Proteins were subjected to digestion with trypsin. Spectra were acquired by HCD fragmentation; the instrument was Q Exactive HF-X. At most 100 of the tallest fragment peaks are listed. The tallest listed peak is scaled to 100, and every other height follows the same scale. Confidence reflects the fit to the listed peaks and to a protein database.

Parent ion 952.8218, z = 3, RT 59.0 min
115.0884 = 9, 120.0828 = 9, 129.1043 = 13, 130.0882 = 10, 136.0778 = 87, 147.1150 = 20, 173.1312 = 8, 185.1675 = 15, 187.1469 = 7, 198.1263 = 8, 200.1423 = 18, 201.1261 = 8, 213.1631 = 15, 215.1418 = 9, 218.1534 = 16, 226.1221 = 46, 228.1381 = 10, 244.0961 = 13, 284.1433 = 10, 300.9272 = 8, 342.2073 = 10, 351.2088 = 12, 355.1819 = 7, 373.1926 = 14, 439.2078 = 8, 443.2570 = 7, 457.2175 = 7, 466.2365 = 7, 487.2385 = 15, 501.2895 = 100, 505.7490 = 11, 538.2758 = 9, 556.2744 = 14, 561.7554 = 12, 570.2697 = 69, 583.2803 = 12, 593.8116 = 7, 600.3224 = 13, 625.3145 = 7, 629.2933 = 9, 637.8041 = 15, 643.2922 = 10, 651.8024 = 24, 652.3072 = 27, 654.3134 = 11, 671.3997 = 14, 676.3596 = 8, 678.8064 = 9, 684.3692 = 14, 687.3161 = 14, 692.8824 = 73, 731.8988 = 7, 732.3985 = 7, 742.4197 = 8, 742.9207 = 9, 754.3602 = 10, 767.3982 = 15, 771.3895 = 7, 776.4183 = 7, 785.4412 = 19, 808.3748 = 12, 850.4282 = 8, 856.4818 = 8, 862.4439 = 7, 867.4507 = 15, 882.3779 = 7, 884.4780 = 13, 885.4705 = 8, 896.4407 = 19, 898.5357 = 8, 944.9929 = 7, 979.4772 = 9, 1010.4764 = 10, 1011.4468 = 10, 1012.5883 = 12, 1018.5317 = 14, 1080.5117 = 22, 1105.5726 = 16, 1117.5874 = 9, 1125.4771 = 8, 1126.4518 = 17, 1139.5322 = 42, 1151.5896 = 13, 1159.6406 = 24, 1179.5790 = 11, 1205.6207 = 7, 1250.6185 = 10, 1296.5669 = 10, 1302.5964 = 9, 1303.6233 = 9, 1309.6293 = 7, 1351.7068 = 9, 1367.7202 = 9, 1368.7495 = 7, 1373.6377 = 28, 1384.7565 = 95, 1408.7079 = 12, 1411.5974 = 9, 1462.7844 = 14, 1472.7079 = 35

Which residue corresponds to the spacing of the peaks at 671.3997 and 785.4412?
The step is 114.0415; asparagine (N) has residue mass 114.0429 and matches it.

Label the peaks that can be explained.
120.08: imm. F
129.10: y1-H2O
130.09: y1-NH3
136.08: imm. Y
147.12: y1
198.13: int. PQ-CO
200.14: y2-H2O
201.13: y2-NH3
218.15: y2
226.12: int. PQ
244.10: int. EN
284.14: int. PW
355.18: int. PWA
373.19: int. PQF
487.24: int. PQFN
501.29: y4
505.75: b9²⁺
561.76: b10-NH3²⁺
570.27: b10²⁺
583.28: b5
600.32: int. PQFNL
643.29: b11-NH3²⁺
651.80: b11²⁺
652.31: b11²⁺ 13C
654.31: b6
671.40: y6
678.81: b12-NH3²⁺
684.37: y12-NH3²⁺
687.32: b12²⁺
692.88: y12²⁺
742.42: y13²⁺
742.92: y13²⁺ 13C
767.40: b7
785.44: y7
896.44: b8
898.54: y8
1139.53: b10
1159.64: y10
1302.60: b11
1309.63: b12-CH4SO
1367.72: y12-NH3
1373.64: b12
1384.76: y12
1408.71: b13-CH4SO
1472.71: b13

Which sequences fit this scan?
AM(ox)LNHALENEYAVPQFNLNGLPWAK
Reliability: 0.99
Other possibilities: none close
Apparently also in the isolation window: NLC(cam)EKYPIVSIEDGLDENDWDGFK/3 at m/z 952.78, with b2 228.14, y3 351.21, y4 466.24, b6 808.37, b9 1117.59